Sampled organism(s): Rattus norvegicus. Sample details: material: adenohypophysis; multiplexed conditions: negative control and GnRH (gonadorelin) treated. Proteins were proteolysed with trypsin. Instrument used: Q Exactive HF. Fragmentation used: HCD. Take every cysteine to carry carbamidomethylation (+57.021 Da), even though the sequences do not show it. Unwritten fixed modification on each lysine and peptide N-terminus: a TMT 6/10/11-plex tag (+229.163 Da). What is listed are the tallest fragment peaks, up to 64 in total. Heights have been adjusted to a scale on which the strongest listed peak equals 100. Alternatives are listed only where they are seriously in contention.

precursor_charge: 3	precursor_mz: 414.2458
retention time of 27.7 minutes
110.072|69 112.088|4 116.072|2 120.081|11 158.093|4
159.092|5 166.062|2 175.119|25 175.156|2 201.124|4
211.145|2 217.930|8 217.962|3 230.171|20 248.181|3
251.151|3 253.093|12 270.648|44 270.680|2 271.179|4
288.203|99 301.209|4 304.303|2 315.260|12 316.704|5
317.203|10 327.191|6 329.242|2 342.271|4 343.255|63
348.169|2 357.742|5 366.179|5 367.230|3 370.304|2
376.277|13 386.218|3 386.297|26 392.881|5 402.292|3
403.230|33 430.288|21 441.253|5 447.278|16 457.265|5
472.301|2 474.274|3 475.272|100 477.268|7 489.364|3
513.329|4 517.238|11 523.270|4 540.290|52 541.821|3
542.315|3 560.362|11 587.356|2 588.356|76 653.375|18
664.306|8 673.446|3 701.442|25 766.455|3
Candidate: SSALLHDLR
Match confidence: very high
Next best: -
Modified residues: only the fixed ones
Chemical formula: C51[13C]4H94N15[15N]O16
Precursor error: +1.4 ppm
Share of listed intensity explained: 71%
Cleavages seen: 7 of 8
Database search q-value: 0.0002
Species: Rattus norvegicus
Precursor neutral mass: 1239.716 Da
Stretches of unproven order: S2-A3
Assignments: 475.27 is b(3) | 288.20 is y(2) | 588.36 is b(4) | 110.07 is Imm-H | 540.29 is y(4) | 270.65 is y(4)²⁺ | 403.23 is y(3) | 701.44 is b(5) | 175.12 is y(1) | 230.17 is intact tag | 653.38 is y(5) | 447.28 is a(3) | 253.09 is internal HD | 560.36 is a(4) | 317.20 is b(1) | 477.27 is b(7)²⁺ | 327.19 is y(5)²⁺ | 457.27 is b(3)-H2O | 366.18 is internal LHD | 158.09 is y(1)-NH3 | 271.18 is y(2)-NH3 | 112.09 is Imm-R-NH3 | 251.15 is internal LH | 673.45 is a(5) | 766.46 is y(6)